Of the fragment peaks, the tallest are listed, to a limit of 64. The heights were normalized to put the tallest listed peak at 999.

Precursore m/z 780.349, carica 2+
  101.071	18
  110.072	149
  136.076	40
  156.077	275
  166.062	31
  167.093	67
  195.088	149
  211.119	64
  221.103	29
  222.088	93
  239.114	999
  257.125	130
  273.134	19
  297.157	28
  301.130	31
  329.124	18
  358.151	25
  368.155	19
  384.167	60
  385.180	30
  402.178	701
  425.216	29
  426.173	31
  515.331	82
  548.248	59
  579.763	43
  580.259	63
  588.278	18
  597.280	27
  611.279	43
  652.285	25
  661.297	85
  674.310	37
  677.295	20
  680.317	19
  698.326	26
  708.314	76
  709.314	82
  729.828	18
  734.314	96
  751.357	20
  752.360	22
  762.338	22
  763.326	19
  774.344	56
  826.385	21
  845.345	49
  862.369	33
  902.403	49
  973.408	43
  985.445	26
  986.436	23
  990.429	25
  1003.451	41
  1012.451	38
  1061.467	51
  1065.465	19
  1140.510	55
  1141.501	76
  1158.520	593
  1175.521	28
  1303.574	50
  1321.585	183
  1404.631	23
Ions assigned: 156.077 [y1]; 257.125 [y2]; 385.180 [y3]; 548.248 [y4]; 677.295 [y5]; 734.314 [y6]; 862.369 [y7]; 990.429 [y8]; 1061.467 [y9]; 1158.520 [y10]; 579.763 [y10(2+)]; 1321.585 [y11]; 661.297 [y11(2+)]; 729.828 [y12(2+)]; 239.114 [b2]; 402.178 [b3]; 698.326 [b6]; 826.385 [b7]; 1012.451 [b9]; 1175.521 [b10]; 1303.574 [b11]; 652.285 [b11(2+)]; 1404.631 [b12]; 368.155 [y3-NH3]; 845.345 [y7-NH3]; 973.408 [y8-NH3]; 1140.510 [y10-H2O]; 1141.501 [y10-NH3]; 221.103 [b2-H2O]; 384.167 [b3-H2O]; 680.317 [b6-H2O]; 211.119 [a2]; 273.134 [int(HY-CO)]; 297.157 [int(PAQ)]; 301.130 [int(HY)]; 425.216 [int(PAQQ)]; 611.279 [int(PAQQGE)]; 101.071 [Imm-Q]; 110.072 [Imm-H]; 136.076 [Imm-Y]
ID: THYPAQQGEYQTH
Estimated probability: 99%
Other candidates: none
PTMs: none
Chemical formula: C68H94N20O23
Theoretical neutral mass: 1558.6801 Da
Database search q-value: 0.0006
From protein: BAG family molecular chaperone regulator 3 (BAG3, O95817)
Protein positions: 231-243
Taxon: Homo sapiens
Observed mass: 1558.683 Da
Order taken from the database: none

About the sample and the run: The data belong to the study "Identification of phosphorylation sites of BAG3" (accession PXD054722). Biological source: Homo sapiens. Protease for the digest: trypsin. Setup: Q Exactive, HCD.